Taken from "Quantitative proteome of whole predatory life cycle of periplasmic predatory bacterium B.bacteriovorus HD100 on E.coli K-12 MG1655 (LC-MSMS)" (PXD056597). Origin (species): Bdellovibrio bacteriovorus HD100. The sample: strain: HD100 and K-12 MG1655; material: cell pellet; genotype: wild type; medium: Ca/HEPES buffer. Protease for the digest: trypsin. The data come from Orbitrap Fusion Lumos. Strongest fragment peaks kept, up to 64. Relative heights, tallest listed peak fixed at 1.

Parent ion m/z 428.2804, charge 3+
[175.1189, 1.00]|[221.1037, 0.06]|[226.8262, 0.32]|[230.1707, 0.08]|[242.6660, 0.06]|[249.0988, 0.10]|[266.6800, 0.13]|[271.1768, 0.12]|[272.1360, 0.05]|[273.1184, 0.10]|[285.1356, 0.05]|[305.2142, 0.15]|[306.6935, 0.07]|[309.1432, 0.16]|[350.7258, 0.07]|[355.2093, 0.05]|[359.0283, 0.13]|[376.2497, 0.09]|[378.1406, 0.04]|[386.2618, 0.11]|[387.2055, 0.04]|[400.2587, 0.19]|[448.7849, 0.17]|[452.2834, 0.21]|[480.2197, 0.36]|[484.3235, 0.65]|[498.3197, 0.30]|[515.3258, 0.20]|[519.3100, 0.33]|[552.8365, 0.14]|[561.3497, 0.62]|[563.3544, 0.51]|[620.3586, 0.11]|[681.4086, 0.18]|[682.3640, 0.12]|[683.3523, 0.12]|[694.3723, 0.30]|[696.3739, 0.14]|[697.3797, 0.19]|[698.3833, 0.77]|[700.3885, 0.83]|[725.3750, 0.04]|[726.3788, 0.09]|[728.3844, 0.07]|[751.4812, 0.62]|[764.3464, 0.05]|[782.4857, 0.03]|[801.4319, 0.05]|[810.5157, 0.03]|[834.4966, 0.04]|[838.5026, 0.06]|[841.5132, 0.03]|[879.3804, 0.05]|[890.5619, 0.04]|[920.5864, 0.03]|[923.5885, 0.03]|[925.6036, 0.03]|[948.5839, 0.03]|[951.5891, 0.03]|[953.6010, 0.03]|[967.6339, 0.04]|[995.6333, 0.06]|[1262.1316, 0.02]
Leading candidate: [TMTpro]-ARPAVPVIR, 0.99
Formula: C52[13C]7H104N16[15N]2O13 | Cleavages seen: 7 of 8 | Source protein: Similar to heat-shock protein htrA serine protease (htrA, Q6MHQ2) | Position in protein: 30-38 | Stretches of unproven order: P3-A4
Assignments: 175.1189 [y1]; 484.3235 [y4]; 751.4812 [y7]; 498.3197 [b7 2+]; 515.3258 [b2-NH3]; 400.2587 [b5 2+]; 448.7849 [b6 2+]; 305.2142 [tag ion]; 266.6800 [b2 2+]; 271.1768 [y2-NH3]; 376.2497 [b1]; 306.6935 [b3-NH3 2+]; 350.7258 [b4 2+]; 995.6333 [b7]; 242.6660 [y4 2+]; 890.5619 [y8-NH3]; 967.6339 [a7]; 782.4857 [b5-NH3]